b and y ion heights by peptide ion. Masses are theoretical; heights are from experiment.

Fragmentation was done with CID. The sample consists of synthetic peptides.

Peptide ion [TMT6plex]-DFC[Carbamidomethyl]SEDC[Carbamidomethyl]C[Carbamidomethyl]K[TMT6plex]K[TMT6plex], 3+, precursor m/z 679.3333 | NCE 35
345.197   0.11 = b1+
367.270   0.02 = y2++
376.276   0.06 = y1+
447.286   0.03 = y3++
492.266   0.03 = b2+
527.301   1.00 = y4++
584.815   0.17 = y5++
649.336   0.14 = y6++
652.296   0.06 = b3+
692.852   0.06 = y7++
733.534   0.02 = y2+
739.328   0.03 = b4+
772.867   0.09 = y8++
830.862   0.08 = b9++
846.401   0.28 = y9++
868.371   0.08 = b5+
893.564   0.02 = y3+
983.398   0.40 = b6+
1053.595   0.02 = y4+

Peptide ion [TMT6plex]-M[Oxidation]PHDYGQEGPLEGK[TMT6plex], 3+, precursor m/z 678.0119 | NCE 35
338.216   0.01 = y4++
363.676   0.08 = b4++
376.276   0.10 = y1+
377.206   0.11 = b1+
386.742   0.18 = y5++
415.253   0.10 = y6++
433.297   1.00 = y2+
445.207   0.10 = b5++
474.258   0.07 = b2+
479.774   0.03 = y7++
537.747   0.46 = b7++
543.803   0.02 = y8++
562.340   0.63 = y3+
572.314   0.04 = y9++
602.269   0.96 = b8++
611.317   0.11 = b3+
630.779   0.93 = b9++
653.846   0.13 = y10++
711.359   0.03 = y11++
726.344   0.16 = b4+
735.848   0.41 = b11++
772.477   0.63 = y5+
779.889   0.03 = y12++
800.369   0.96 = b12++
828.880   0.16 = b13++
829.498   0.76 = y6+
889.408   0.08 = b5+
946.429   0.07 = b6+
958.541   0.16 = y7+
1074.488   0.09 = b7+
1143.621   0.04 = y9+
1203.530   0.09 = b8+
1260.552   0.12 = b9+

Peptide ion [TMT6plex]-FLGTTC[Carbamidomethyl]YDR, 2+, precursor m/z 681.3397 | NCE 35
357.647   0.05 = y5++
377.239   0.48 = b1+
436.682   0.09 = y7++
453.209   0.04 = y3+
490.323   0.35 = b2+
547.344   0.11 = b3+
613.240   0.06 = y4+
648.392   0.17 = b4+
714.288   0.09 = y5+
749.440   0.16 = b5+
815.335   0.07 = y6+
872.357   0.49 = y7+
909.470   0.20 = b6+
985.441   0.51 = y8+
1072.533   0.14 = b7+
1187.560   1.00 = b8+

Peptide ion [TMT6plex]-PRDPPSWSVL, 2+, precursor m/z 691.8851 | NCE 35
231.170   0.01 = y2+
440.248   0.03 = b6++
483.324   0.02 = b2+
533.288   0.08 = b7++
576.804   0.38 = b8++
591.314   0.03 = y5+
598.351   1.00 = b3+
626.338   0.33 = b9++
785.419   0.99 = y7+
879.489   0.03 = b6+
1065.568   0.05 = b7+
1152.600   0.05 = b8+

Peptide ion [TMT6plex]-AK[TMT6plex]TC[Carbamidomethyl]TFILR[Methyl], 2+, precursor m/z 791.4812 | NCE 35
301.207   0.04 = b1+
302.219   0.02 = y2+
415.303   0.03 = y3+
460.275   0.03 = b4++
510.799   0.07 = b5++
562.371   0.05 = y4+
584.333   0.60 = b6++
641.381   1.00 = y8++
658.465   0.09 = b2+
663.419   0.04 = y5+
697.418   0.51 = b8++
823.449   0.03 = y6+
919.544   0.02 = b4+
924.497   0.08 = y7+
1020.591   0.02 = b5+
1167.660   0.04 = b6+
1280.744   0.11 = b7+
1281.755   0.17 = y8+
1393.828   0.21 = b8+

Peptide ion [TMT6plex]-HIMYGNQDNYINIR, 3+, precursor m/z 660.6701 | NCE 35
288.203   0.08 = y2+
306.180   0.05 = b3++
367.229   0.11 = b1+
387.712   0.08 = b4++
402.246   0.45 = y3+
416.223   0.16 = b5++
473.244   0.18 = b6++
480.313   0.21 = b2+
515.330   0.66 = y4+
518.265   0.13 = y8++
537.274   0.76 = b7++
575.286   0.13 = y9++
594.787   0.61 = b8++
603.797   0.05 = y10++
611.354   0.55 = b3+
651.809   0.24 = b9++
678.393   0.37 = y5+
685.328   0.26 = y11++
733.340   1.00 = b10++
750.849   0.05 = y12++
774.417   0.26 = b4+
789.882   0.08 = b11++
792.436   0.39 = y6+
807.391   0.05 = y13++
831.438   0.18 = b5+
846.904   0.18 = b12++
903.446   0.24 = b13++
907.463   0.50 = y7+
945.481   0.16 = b6+
1035.522   0.08 = y8+
1149.565   0.03 = y9+
1206.586   0.03 = y10+

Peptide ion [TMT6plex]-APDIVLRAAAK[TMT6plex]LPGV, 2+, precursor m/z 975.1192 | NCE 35
301.207   0.04 = b1+
442.792   0.01 = y7++
513.287   0.11 = b3+
556.361   0.02 = y9++
568.853   0.01 = b9++
612.903   0.02 = y10++
626.371   0.03 = b4+
662.437   0.01 = y11++
718.979   0.30 = y12++
725.440   0.03 = b5+
742.502   0.04 = y5+
783.001   0.72 = b11++
813.540   0.03 = y6+
825.019   0.34 = y14++
838.524   0.06 = b6+
839.543   1.00 = b12++
884.577   0.02 = y7+
888.069   0.05 = b13++
916.580   0.17 = b14++
955.614   0.02 = y8+
994.625   0.02 = b7+
1111.715   0.02 = y9+
1136.699   0.03 = b9+
1207.736   0.05 = b10+
1224.799   0.04 = y10+
1323.867   0.02 = y11+
1436.951   0.07 = y12+
1564.994   0.01 = b11+
1649.031   0.09 = y14+
1678.078   0.02 = b12+

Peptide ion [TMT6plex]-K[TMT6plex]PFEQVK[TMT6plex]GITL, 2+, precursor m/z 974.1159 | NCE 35
544.829   0.01 = b5++
587.428   0.75 = b1+
684.481   0.02 = b2+
760.513   0.19 = y5+
772.992   0.44 = b7++
801.503   0.60 = b8++
831.549   0.04 = b3+
858.045   0.77 = b9++
859.581   0.15 = y6+
908.569   0.62 = b10++
987.640   0.10 = y7+
1088.651   0.08 = b5+
1116.683   0.04 = y8+
1187.719   0.11 = b6+
1263.751   0.02 = y9+
1360.804   1.00 = y10+

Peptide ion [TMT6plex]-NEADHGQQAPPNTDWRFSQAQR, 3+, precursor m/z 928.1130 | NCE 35
344.213   0.03 = b1+
398.693   0.01 = b5++
473.256   0.06 = b2+
491.233   0.03 = b7++
502.273   0.02 = y4+
539.781   0.66 = y8++
544.293   0.03 = b3+
555.262   0.03 = b8++
589.305   0.03 = y5+
590.781   0.03 = b9++
597.294   0.02 = y9++
659.320   0.48 = b4+
704.839   0.01 = y11++
736.374   0.06 = y6+
753.366   0.05 = y12++
795.379   0.04 = b13++
796.379   0.05 = b5+
801.892   0.23 = y13++
837.411   0.07 = y14++
852.892   0.03 = b14++
853.400   0.05 = b6+
892.475   0.43 = y7+
901.440   0.57 = y15++
981.459   0.03 = b7+
993.980   0.06 = y17++
1023.983   0.03 = b16++
1062.510   1.00 = y18++
1078.554   0.08 = y8+
1109.517   0.06 = b8+
1120.023   0.02 = y19++
1155.542   0.06 = y20++
1180.554   0.12 = b9+
1193.581   0.01 = y9+
1205.062   0.01 = b19++
1220.063   0.02 = y21++
1277.607   0.04 = b10+
1304.610   0.11 = b21++
1408.672   0.01 = y11+
1488.703   0.02 = b12+
1602.777   0.01 = y13+
1704.777   0.17 = b14+

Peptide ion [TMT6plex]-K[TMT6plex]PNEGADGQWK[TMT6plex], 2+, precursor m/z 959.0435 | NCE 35
376.276   0.10 = y1+
560.285   0.02 = y8++
562.355   0.12 = y2+
585.830   0.02 = b7++
587.428   0.53 = b1+
614.340   0.01 = b8++
678.370   0.03 = b9++
690.414   0.03 = y3+
747.435   1.00 = y4+
771.409   0.02 = b10++
798.524   0.05 = b3+
862.462   0.08 = y5+
927.566   0.20 = b4+
984.588   0.02 = b5+
990.521   0.14 = y7+
1055.625   0.06 = b6+
1119.563   0.05 = y8+
1170.652   0.72 = b7+
1227.673   0.02 = b8+
1233.606   0.02 = y9+
1330.659   0.60 = y10+
1355.732   0.06 = b9+
1541.811   0.05 = b10+